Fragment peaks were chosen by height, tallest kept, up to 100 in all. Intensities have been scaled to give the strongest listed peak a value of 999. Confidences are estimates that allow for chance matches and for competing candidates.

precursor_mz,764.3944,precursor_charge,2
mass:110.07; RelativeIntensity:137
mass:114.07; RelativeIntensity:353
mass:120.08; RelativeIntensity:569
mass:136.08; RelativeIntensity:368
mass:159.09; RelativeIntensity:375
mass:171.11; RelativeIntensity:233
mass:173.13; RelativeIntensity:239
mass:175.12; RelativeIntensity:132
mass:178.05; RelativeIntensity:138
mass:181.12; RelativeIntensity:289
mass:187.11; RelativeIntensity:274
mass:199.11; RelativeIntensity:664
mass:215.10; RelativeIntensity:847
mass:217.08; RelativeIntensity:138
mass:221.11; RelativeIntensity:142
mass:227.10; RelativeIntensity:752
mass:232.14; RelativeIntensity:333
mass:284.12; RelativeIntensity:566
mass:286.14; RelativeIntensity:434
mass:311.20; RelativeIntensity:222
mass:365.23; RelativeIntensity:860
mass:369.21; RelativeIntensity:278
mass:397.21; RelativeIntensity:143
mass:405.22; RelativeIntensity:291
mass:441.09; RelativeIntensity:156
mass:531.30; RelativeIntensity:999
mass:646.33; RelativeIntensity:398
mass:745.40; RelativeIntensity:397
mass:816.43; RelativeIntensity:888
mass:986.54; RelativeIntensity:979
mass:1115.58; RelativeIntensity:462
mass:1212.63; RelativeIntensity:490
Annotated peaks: 175.12 = y1 +R, 232.14 = y2 +G, 531.30 = y4 +WI, 646.33 = y5 +D, 745.40 = y6 +V, 816.43 = y7 +A, 986.54 = y9 +GL, 1115.58 = y10 +E, 1212.63 = y11 +P, 215.10 = b2 +VD, 187.11 = a2, 171.11 = internal GL, 199.11 = internal TP, 217.08 = internal DT, 227.10 = internal PE, 284.12 = internal PEG, 397.21 = internal PEGL, 159.09 = imm. W
Suggested sequence: VDTPEGLAVDWIGR
ID confidence: very strong, 99%
Monoisotopic mass: 1526.7729 Da; Error: +0.9 ppm; Share of listed intensity explained: 67%; Bond coverage: 10 of 13; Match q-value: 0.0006; From protein: Pro-epidermal growth factor (Egf, P07522); Organism: Rattus norvegicus; Observed mass: 1526.774 Da; Specificity: one end was not made by the enzyme; Order not fixed by the main ion series: V1-D2, G6-L7, W11-I12

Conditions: Organism(s): Rattus norvegicus. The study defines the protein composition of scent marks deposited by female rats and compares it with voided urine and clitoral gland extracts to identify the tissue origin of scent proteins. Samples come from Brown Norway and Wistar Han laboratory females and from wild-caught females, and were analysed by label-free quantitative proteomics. Recorded for this sample: method: nanoLC-MS/MS, data-dependent acquisition, label-free. Protein digestion was performed with trypsin.